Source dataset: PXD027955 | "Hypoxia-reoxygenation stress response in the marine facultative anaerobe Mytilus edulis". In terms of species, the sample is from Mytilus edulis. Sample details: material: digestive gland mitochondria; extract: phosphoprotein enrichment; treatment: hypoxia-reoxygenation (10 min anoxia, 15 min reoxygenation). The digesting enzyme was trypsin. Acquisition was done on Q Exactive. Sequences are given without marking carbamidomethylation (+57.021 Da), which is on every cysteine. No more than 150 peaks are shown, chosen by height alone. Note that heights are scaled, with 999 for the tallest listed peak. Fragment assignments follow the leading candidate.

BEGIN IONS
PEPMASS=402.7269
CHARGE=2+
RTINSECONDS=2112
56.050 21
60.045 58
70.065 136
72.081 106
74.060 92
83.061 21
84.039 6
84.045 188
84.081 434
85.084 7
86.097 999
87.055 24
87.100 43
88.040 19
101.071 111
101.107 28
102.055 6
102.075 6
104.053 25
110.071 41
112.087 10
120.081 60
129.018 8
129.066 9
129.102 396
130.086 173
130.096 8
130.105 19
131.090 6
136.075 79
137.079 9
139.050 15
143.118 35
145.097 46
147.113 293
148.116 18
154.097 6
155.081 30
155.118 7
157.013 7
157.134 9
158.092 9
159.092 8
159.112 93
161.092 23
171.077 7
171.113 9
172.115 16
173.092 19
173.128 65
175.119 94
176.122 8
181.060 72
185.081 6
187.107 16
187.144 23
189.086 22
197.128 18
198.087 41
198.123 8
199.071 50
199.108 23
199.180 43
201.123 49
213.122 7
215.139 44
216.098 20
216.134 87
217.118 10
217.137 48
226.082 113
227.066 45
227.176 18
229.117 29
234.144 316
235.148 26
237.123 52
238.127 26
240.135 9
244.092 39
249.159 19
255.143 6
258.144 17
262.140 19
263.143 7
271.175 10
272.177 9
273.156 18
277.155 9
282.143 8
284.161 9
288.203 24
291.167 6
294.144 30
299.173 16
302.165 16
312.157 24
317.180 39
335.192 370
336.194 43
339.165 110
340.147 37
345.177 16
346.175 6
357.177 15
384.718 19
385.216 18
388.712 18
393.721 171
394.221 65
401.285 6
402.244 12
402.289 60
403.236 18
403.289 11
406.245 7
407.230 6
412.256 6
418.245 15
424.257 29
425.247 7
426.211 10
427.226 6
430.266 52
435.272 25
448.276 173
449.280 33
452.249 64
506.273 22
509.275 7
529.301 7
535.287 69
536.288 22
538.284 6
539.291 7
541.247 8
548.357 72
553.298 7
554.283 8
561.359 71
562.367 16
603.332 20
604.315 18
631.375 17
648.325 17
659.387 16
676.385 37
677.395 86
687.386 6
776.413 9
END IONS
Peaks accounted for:
m/z 147.113: y1
m/z 234.144: y2
m/z 335.192: y3
m/z 448.276: y4
m/z 561.359: y5
m/z 676.385: y6
m/z 244.092: b2
m/z 357.177: b3
m/z 129.102: y1-H2O
m/z 130.086: y1-NH3
m/z 216.134: y2-H2O
m/z 217.118: y2-NH3
m/z 317.180: y3-H2O
m/z 430.266: y4-H2O
m/z 226.082: b2-H2O
m/z 227.066: b2-NH3
m/z 339.165: b3-H2O
m/z 340.147: b3-NH3
m/z 452.249: b4-H2O
m/z 553.298: b5-H2O
m/z 554.283: b5-NH3
m/z 101.071: a1
m/z 216.098: a2
m/z 393.721: precursor-H2O++
m/z 161.092: int(TS-CO)
m/z 171.077: int(TS-H2O)
m/z 187.144: int(LT-CO)
m/z 189.086: int(TS)
m/z 197.128: int(LT-H2O)
m/z 199.180: int(LL-CO)
m/z 201.123: int(DL-CO)
m/z 215.139: int(LT)
m/z 227.176: int(LL)
m/z 229.117: int(DL)
m/z 60.045: imm S
m/z 74.060: imm T
m/z 84.045: imm Q-NH3
m/z 84.081: imm K-NH3
m/z 86.097: imm L/I
m/z 88.040: imm D
m/z 101.107: imm K
m/z 85.084: imm K-NH3 isotope
m/z 87.100: imm L/I isotope
m/z 102.075: a1 isotope
m/z 130.105: y1-H2O isotope
m/z 131.090: y1-NH3 isotope
m/z 148.116: y1 isotope
m/z 235.148: y2 isotope
m/z 336.194: y3 isotope
m/z 394.221: precursor-H2O++ isotope
m/z 449.280: y4 isotope
m/z 562.367: y5 isotope
First choice: QDLLTSK
Estimated probability: 0.99
PTMs: none
Formula: C34H61N9O13
Calculated monoisotopic mass: 803.4389 Da
Taxon: Mytilus edulis
Observed mass: 803.439 Da